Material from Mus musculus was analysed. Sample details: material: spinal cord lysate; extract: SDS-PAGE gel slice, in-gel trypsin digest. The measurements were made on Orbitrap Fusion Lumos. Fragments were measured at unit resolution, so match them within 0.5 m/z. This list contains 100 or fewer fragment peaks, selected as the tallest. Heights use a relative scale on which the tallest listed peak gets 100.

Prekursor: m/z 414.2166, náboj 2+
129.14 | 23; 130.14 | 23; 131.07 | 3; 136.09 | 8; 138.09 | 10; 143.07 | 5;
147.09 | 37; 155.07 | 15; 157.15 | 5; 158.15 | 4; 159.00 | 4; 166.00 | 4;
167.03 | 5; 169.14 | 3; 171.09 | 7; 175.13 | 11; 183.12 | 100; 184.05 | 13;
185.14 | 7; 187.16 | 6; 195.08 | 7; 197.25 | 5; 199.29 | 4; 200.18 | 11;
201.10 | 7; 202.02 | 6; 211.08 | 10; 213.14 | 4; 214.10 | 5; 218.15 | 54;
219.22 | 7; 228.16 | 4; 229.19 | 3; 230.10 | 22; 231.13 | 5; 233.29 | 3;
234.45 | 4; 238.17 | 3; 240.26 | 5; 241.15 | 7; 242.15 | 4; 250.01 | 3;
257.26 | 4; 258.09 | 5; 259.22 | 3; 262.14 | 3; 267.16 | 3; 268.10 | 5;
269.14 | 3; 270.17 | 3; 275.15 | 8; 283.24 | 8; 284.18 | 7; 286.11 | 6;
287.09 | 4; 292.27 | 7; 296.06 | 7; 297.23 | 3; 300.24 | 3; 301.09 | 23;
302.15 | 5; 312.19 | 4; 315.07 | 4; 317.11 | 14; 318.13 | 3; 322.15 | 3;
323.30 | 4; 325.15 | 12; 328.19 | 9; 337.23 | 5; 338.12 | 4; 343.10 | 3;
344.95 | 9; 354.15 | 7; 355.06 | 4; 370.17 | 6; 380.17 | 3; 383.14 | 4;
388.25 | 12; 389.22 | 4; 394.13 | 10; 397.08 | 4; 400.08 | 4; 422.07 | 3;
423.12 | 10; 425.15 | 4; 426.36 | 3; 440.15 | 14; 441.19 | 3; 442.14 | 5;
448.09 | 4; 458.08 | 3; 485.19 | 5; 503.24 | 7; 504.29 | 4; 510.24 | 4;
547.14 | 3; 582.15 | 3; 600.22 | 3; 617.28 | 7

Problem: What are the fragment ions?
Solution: y1 +K at 147.09, y2 +A at 218.15, y3 +V at 317.11, y4 +A at 388.25, y5 +D at 503.24, y6 +N at 617.28, b2 +[Ammonia-loss]-QV at 211.08, b3 +N at 325.15, b4 +D at 440.15, y1-H2O at 129.14, y1-NH3 at 130.14, y2-H2O at 200.18, b4-NH3 at 423.12, a2 at 183.12, y4 isotope at 389.22, b4 isotope at 441.19

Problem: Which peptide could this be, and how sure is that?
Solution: [Ammonia-loss]-QVNDAVAK (0.99)